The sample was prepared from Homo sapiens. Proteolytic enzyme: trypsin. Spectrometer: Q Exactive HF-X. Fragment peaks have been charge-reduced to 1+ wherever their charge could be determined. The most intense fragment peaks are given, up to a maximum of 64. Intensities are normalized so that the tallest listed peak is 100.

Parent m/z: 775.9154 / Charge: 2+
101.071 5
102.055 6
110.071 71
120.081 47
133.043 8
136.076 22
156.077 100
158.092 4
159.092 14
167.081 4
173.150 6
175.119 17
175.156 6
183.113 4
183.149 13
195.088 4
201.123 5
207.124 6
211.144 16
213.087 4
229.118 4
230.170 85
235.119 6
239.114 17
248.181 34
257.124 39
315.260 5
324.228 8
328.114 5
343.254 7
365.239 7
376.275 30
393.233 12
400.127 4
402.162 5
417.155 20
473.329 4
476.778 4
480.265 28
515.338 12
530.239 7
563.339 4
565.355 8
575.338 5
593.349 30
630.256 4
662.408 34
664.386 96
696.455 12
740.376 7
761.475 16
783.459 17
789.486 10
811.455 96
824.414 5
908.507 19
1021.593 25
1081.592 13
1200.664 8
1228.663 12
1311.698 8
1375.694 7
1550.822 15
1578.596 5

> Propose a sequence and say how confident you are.
[TMT6plex]-YSIAFPLLC[Carbamidomethyl]TH (prob. 0.99)

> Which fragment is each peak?
y1 156.077, y2 257.124, y3 417.155, y4 530.239, y6 740.376, b1 393.233, b2 480.265, b3 593.349, b4 664.386, b5 811.455, b6 908.507, b7 1021.593, y2-H2O 239.114, b3-H2O 575.338, a1 365.239, a3 565.355, a5 783.459, precursor 1550.822, int. SI-H2O 183.113, int. PL-CO 183.149, int. SI 201.123, int. PL 211.144, int. PLL 324.228, imm. H 110.071, imm. F 120.081, imm. C(cam) 133.043, imm. Y 136.076, cleaved tag 230.170

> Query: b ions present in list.
b1, b2, b3, b4, b5, b6 and b7.